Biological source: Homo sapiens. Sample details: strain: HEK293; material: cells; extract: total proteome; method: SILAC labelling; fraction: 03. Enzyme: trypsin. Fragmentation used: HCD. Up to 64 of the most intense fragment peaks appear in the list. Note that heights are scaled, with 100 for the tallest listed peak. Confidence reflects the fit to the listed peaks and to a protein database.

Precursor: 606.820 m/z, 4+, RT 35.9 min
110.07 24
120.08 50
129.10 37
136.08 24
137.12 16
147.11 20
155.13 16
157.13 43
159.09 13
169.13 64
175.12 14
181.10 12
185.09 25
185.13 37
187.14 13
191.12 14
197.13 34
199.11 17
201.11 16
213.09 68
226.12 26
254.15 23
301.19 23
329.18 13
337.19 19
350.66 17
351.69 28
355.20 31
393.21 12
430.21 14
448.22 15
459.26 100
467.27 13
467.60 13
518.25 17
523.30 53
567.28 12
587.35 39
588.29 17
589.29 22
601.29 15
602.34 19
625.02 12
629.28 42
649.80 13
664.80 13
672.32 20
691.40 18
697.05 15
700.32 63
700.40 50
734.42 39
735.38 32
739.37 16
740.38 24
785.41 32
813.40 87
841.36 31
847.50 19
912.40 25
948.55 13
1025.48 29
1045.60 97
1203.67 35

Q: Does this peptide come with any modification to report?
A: Yes, record carbamidomethylation on C3.

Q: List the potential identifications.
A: IAC(+57.02)RSPQPDPVGTPTIFKPQSK
Certainty: almost certain

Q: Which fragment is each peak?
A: [(147.11, "y1"), (459.26, "y4"), (587.35, "y5"), (734.42, "y6"), (847.50, "y7"), (948.55, "y8"), (1045.60, "y9"), (523.30, "y9++"), (1203.67, "y11"), (602.34, "y11++"), (700.40, "y13++"), (467.27, "y13+++"), (185.13, "b2"), (588.29, "b5"), (813.40, "b7"), (1025.48, "b9"), (129.10, "y1-H2O"), (691.40, "y13-H2O++"), (157.13, "a2"), (785.41, "a7"), (169.13, "int PV-CO"), (181.10, "int TP-H2O"), (185.09, "int SP"), (197.13, "int PV"), (199.11, "int TP"), (213.09, "int PD"), (226.12, "int PQ"), (254.15, "int PVG"), (355.20, "int PVGT"), (567.28, "int PDPVGT"), (120.08, "imm F"), (467.60, "y13+++ isotope")]

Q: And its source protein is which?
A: Proliferation marker protein Ki-67 (MKI67, P46013), residues 2219 to 2240.